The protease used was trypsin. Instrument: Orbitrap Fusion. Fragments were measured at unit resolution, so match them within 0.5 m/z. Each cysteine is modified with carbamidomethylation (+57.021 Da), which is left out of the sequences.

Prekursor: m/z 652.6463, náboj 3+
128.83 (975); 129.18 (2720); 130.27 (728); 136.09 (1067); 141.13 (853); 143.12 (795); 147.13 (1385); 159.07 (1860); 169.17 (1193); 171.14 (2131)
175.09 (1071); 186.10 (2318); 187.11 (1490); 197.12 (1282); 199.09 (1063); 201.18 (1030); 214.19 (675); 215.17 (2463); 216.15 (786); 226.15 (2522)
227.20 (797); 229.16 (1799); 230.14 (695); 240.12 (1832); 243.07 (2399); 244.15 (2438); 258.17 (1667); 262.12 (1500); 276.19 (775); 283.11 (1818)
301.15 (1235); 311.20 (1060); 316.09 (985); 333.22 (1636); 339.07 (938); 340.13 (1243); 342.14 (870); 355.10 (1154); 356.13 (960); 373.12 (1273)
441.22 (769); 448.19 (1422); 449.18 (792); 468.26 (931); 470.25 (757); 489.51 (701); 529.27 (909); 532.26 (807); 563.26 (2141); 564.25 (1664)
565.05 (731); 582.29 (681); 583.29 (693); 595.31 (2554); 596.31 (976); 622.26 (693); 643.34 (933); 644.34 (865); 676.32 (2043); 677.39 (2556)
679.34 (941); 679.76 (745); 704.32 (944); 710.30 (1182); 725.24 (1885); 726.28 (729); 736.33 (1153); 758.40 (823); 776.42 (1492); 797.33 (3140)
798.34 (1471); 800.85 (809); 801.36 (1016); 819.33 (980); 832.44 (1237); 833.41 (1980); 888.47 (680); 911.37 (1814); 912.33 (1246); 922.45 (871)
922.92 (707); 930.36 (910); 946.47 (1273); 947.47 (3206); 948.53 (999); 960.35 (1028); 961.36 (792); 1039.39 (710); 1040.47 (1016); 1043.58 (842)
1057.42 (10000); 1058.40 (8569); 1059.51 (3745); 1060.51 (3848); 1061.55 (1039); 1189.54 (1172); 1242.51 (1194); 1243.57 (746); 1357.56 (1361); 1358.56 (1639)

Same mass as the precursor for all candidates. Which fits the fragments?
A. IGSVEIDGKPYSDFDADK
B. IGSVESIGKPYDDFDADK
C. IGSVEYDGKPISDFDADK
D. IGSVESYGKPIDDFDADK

A fits best.

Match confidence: near certain
Fragment ions:
y1: 147.13
y2: 262.12
y3: 333.22
y4: 448.19
y5: 595.31
y6: 710.30
y7: 797.33
y8: 960.35
y9: 1057.42
y9^2: 529.27
y11: 1242.51
y11^2: 622.26
y12: 1357.56
y12^2: 679.34
y13^2: 736.33
y14^2: 800.85
b2: 171.14
b3: 258.17
y2-H2O: 244.15
y9-H2O: 1039.39
y9-NH3: 1040.47
b3-H2O: 240.12
b5-H2O: 468.26
b6-NH3: 582.29
b9-H2O^2: 441.22
a2: 143.12
immonium Y: 136.09
y5 iso1: 596.31
y7 iso1: 798.34
y8 iso1: 961.36
y11 iso1: 1243.57